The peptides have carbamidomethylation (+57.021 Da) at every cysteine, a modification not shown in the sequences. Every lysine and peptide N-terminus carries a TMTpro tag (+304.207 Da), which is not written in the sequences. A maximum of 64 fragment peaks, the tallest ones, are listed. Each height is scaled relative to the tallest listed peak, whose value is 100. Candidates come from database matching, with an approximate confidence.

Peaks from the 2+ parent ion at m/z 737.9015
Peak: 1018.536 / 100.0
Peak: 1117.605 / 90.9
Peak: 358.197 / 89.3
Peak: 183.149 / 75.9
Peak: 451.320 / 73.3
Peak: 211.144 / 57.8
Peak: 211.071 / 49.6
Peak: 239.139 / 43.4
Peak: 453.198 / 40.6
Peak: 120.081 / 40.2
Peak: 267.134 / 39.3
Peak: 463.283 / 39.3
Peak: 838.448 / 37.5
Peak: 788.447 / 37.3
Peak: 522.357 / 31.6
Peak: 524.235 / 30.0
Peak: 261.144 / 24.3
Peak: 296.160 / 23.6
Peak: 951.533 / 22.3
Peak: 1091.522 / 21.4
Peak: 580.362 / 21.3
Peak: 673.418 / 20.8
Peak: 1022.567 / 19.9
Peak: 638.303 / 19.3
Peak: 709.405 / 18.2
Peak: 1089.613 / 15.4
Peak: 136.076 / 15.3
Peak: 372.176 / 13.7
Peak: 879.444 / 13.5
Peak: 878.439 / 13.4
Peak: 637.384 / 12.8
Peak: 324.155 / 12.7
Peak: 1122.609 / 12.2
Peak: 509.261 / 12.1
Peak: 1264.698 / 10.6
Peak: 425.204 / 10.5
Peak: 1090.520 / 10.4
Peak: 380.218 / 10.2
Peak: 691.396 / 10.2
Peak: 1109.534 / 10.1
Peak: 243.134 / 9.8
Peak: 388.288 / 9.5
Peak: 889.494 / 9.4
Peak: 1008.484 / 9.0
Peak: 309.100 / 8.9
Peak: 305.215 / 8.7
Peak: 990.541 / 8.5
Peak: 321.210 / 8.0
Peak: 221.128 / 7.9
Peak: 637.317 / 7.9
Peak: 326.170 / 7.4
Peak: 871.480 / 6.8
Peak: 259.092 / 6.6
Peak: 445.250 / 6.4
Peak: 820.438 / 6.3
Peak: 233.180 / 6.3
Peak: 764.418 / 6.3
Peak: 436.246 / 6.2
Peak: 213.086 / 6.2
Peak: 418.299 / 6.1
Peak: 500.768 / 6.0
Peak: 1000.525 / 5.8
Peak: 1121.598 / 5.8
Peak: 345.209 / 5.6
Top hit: GTPLDTEVPLE 0.99
Modified residues: only the fixed ones; Precursor error: -0.2 ppm; Bond coverage: 7 of 10; Measured neutral mass: 1473.788 Da; Termini: one end was not made by the enzyme; Order not fixed by the main ion series: G1-T2, P3-L4, L10-E11
Matched peaks:
ion	m/z
y2	261.144
y3	358.197
b2	463.283
b4	673.418
b5	788.447
b6	889.494
b7	1018.536
b8	1117.605
y2-H2O	243.134
b6-H2O	871.480
b7-H2O	1000.525
a7	990.541
a8	1089.613
PLD internal	326.170
cleaved tag	305.215

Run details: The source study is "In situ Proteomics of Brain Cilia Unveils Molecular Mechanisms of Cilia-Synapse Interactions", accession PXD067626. The sample was prepared from Mus musculus. The sample: extract: streptavidin-enriched biotinylated proteins; fraction: fraction 1. The sample was digested using trypsin. MS/MS fragmentation: HCD.